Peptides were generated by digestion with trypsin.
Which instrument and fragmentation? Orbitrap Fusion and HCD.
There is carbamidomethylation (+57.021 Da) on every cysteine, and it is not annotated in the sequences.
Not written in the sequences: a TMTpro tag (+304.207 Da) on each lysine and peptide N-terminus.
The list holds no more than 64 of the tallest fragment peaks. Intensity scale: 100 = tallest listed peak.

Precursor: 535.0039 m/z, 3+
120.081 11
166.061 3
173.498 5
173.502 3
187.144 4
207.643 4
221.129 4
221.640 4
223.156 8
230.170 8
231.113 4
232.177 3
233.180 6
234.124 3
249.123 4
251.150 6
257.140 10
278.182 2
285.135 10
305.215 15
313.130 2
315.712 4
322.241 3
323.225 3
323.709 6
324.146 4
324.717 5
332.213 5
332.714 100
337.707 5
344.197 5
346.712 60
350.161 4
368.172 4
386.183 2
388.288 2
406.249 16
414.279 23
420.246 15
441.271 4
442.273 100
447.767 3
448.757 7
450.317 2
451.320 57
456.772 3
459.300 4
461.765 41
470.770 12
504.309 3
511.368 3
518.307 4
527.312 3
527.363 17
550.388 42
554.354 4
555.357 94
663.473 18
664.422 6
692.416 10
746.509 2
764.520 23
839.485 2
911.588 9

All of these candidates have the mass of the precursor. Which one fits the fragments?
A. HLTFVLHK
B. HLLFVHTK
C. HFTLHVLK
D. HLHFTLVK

Pick D, HLHFTLVK. Matching b and y ions: 5 for A, 5 for B, 5 for C and 15 for D.

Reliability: 99%
Fragment annotation: 442.273 is b1 | 555.357 is b2 | 346.712 is b3++ | 451.320 is y1 | 550.388 is y2 | 461.765 is b5-H2O++ | 414.279 is a1 | 764.520 is y4 | 663.473 is y3 | 527.363 is a2 | 305.215 is intact tag | 420.246 is b4++ | 470.770 is b5++ | 120.081 is imm F | 285.135 is internal HF | 692.416 is b3 | 257.140 is internal HF-CO | 911.588 is y5 | 223.156 is internal LH-CO | 251.150 is internal LH | 664.422 is a3 | 337.707 is b3-H2O++ | 221.640 is b1++ | 518.307 is b6-H2O++ | 368.172 is internal HFT-H2O | 231.113 is internal FT-H2O | 221.129 is internal FT-CO | 249.123 is internal FT | 527.312 is b6++ | 278.182 is b2++ | 746.509 is y4-H2O | 839.485 is b4 | 386.183 is internal HFT